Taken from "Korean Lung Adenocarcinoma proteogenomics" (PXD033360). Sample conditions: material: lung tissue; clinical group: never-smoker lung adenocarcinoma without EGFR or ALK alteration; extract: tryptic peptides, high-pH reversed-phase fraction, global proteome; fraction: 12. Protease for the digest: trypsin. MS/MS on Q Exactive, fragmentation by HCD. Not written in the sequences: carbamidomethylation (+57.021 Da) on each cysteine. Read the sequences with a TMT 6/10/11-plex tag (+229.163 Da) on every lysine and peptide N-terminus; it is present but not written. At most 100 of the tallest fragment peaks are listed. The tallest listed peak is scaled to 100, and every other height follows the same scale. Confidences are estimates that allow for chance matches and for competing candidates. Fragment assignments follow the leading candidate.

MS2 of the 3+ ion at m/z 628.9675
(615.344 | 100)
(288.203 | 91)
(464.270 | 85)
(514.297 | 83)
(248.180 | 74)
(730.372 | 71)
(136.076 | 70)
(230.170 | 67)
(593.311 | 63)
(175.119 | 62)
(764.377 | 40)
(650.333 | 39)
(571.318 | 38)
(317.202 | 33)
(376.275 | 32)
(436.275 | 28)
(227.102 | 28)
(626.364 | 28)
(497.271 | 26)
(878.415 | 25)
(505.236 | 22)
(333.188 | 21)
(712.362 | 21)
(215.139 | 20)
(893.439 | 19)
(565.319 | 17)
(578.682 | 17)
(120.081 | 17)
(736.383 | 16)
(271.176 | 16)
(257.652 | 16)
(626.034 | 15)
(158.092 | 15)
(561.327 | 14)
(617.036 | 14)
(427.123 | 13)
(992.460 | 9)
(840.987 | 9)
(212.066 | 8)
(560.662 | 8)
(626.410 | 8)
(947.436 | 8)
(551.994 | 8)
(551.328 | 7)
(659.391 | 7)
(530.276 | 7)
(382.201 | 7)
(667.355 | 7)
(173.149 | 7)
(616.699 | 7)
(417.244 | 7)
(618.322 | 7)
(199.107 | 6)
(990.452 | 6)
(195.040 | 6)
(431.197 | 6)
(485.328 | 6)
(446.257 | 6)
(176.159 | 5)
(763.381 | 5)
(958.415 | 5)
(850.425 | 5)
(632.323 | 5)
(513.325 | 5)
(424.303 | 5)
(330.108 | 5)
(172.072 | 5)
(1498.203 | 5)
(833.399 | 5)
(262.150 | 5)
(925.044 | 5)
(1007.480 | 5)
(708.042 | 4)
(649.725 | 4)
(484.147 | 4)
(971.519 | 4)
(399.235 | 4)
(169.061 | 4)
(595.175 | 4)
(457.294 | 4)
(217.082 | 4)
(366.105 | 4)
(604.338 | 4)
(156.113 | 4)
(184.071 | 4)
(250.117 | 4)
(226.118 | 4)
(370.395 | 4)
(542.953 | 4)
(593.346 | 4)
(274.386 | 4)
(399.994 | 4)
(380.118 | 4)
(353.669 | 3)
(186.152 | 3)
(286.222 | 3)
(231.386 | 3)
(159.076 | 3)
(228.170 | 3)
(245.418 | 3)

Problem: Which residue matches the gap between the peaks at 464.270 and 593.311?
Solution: Here the gap is 129.041, a match for glutamate (E) with its residue mass of 129.043.

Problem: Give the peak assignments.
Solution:
120.08: imm(F)
136.08: imm(Y)
158.09: y1-NH3
172.07: int(GN)
175.12: y1
199.11: int(TP)
217.08: int(DT)
227.10: int(PE)
230.17: intact tag
257.65: y4^2
271.18: y2-NH3
288.20: y2
317.20: b1
399.24: y3-H2O
417.24: y3
436.28: a2
446.26: b2-H2O
464.27: b2
497.27: y4-NH3
514.30: y4
565.32: a3
593.31: b3
615.34: y5
632.32: b4-H2O
650.33: b4
712.36: y6-H2O
730.37: y6
736.38: a5
764.38: b5
850.43: a6
878.42: b6
893.44: y7
990.45: y8-NH3
992.46: b7
1007.48: y8

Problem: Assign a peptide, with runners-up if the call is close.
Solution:
1. SFEGNNNYDTPELR - firm

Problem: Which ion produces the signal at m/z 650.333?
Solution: What appears at m/z 650.333 is b4, namely the first 4 residues (SFEG), charge 1+.

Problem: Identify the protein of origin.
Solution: Neuropilin-1 (NRP1, O14786), residues 539 to 552.

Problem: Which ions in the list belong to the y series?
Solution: y1, y2, y3, y4, y5, y6, y7 and y8.

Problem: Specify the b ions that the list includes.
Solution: b1, b2, b3, b4, b5, b6 and b7.